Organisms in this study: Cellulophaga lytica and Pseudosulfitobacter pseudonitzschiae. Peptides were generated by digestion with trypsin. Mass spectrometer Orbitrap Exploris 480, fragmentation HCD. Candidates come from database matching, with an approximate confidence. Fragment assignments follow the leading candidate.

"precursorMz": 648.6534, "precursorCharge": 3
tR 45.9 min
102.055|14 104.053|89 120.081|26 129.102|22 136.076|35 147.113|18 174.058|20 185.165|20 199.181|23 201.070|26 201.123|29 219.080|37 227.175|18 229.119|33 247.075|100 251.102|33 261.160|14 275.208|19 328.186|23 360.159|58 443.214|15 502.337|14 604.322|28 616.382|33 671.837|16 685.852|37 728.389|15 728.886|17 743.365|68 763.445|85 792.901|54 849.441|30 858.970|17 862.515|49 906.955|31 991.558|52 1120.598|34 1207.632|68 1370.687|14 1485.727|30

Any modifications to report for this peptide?
No, none to report.

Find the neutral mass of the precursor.
Result 1942.938 Da; calc: (m/z − 1.00728) × 3.

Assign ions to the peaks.
247.075 b2; 104.053 immonium M; 763.445 y6; 743.365 y12^2; 1207.632 y10; 360.159 b3; 792.901 y13^2; 991.558 y8; 862.515 y7; 219.080 a2; 685.852 y11^2; 136.076 immonium Y; 1120.598 y9; 616.382 y5; 229.119 internal DL; 251.102 internal YS; 906.955 y15^2; 1485.727 y12; 849.441 y14^2; 201.123 internal DL-CO; 604.322 y10^2; 120.081 immonium F; 328.186 internal DLV; 129.102 y1-H2O; 275.208 y2; 147.113 y1; 443.214 internal DLVD; 102.055 immonium E; 1370.687 y11; 502.337 y4

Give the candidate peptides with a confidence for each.
MDLVDYSEEVFNNIKK
Match confidence: 99%
Lower-ranked matches: -

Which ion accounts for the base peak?
m/z: 247.075 | Ion: b2 | Description: the first 2 residues (MD), charge 1+